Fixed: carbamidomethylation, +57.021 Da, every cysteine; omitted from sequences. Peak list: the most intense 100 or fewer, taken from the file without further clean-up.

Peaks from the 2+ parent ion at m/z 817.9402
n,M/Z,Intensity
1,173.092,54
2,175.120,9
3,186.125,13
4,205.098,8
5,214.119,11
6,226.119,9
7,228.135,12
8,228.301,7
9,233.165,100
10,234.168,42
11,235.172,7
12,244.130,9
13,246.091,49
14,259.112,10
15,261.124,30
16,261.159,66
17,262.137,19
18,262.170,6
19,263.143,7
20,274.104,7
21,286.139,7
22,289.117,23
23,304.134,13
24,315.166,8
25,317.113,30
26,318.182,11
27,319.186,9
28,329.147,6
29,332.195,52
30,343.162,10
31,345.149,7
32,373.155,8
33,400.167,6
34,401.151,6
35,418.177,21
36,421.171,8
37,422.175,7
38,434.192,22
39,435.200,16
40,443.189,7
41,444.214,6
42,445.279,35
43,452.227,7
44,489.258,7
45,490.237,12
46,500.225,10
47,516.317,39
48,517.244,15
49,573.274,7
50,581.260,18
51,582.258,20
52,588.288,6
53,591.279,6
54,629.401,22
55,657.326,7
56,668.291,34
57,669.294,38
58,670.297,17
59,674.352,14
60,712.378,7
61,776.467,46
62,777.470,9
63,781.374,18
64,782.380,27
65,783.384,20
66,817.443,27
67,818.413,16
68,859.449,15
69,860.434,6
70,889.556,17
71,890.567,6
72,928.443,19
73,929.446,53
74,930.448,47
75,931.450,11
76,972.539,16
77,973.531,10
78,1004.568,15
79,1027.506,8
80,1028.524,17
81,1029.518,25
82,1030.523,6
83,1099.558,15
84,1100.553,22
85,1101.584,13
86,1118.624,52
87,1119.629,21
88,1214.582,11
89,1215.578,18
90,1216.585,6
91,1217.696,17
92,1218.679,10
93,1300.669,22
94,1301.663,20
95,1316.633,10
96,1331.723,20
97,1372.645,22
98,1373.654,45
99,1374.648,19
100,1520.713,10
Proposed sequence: TAMNVNDIFLAIANK
ID confidence: 90%
Modified residues: none
Elemental formula: C72H119N19O22S
Calculated mass: 1633.8498 Da
Intensity explained: 32%
Cleavages seen: 12 of 14
Species: Bombyx mori
Measured neutral mass: 1633.866 Da
Order taken from the database: T1-A2, N14-K15
Annotation:
261.159,y2
173.092,b2
1118.624,y10
332.195,y3
776.467,y7
516.317,y5
445.279,y4
629.401,y6
1119.629,y10 M+1
418.177,b4
1331.723,y12
1217.696,y11
889.556,y8
1004.568,y9
517.244,b5
1101.584,y10-NH3
304.134,b3
500.225,b5-NH3
343.162,internal-NDI
777.470,y7 M+1
244.130,y2-NH3
315.166,y3-NH3
443.189,internal-NVND
400.167,b4-H2O
329.147,internal-VND
401.151,b4-NH3
890.567,y8 M+1
Looks chimeric with: LFGTDAVFLSFGDDK (2+, m/z 816.40): b3 318.182, y4 434.192, y5 581.260, y6 668.291, y7 781.374, y8 928.443, y9 1027.506

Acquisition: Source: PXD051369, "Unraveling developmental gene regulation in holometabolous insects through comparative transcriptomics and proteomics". Organism: Bombyx mori. The sample: material: whole animal; time: pupa, day 3 post-pupation; stage: pupa. The peptides result from digestion with trypsin. Setup: Orbitrap Exploris 480, HCD.